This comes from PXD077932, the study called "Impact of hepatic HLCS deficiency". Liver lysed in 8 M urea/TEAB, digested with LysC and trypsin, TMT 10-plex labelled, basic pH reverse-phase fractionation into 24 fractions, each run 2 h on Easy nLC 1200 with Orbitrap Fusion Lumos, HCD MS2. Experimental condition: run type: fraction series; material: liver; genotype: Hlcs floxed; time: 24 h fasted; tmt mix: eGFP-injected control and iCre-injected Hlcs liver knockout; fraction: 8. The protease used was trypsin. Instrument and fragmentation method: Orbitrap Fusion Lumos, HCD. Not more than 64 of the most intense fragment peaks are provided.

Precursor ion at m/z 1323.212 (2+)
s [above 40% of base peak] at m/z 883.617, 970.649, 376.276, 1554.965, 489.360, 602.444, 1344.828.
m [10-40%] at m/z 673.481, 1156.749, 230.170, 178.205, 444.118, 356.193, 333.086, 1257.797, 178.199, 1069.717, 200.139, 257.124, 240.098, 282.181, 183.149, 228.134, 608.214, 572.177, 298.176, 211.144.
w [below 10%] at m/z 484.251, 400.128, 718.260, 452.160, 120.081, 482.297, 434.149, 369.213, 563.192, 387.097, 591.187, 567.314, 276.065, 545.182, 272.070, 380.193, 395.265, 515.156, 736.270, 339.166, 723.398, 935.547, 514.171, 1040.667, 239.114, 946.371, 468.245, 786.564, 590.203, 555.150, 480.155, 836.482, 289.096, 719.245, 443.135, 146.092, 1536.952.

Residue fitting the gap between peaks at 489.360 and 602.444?
The distance between the peaks is 113.084, which fits the residue mass of leucine or isoleucine (L/I), 113.084.

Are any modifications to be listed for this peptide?
Yes, the peptide has carbamidomethylation on C5 and a TMT 6/10/11-plex tag on K22.

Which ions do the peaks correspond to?
376.276 y1 +K(+229.16), 489.360 y2 +I, 602.444 y3 +L, 673.481 y4 +A, 786.564 y5 +L, 883.617 y6 +P, 970.649 y7 +S, 1069.717 y8 +V, 1156.749 y9 +S, 1257.797 y10 +T, 1344.828 y11 +S, 1554.965 y13 +PI, 228.134 b2 +NL, 356.193 b3 +Q, 484.251 b4 +Q, 1536.952 y13-H2O, 935.547 y16-NH3^2+, 339.166 b3-NH3, 946.371 b8-NH3, 200.139 a2, 183.149 PI-CO internal, 211.144 PI internal, 257.124 QQ internal, 276.065 C(+57.02)D internal, 282.181 PLA internal, 289.096 QC(+57.02) internal, 298.176 PIS internal, 333.086 C(+57.02)DG internal, 369.213 SPLA internal, 395.265 PLAL internal, 480.155 C(+57.02)DGF internal, 120.081 F immonium, 230.170 cleaved tag

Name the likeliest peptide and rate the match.
  NLQQC(+57.02)DGFQPISTSVSPLALIK(+229.16), 99%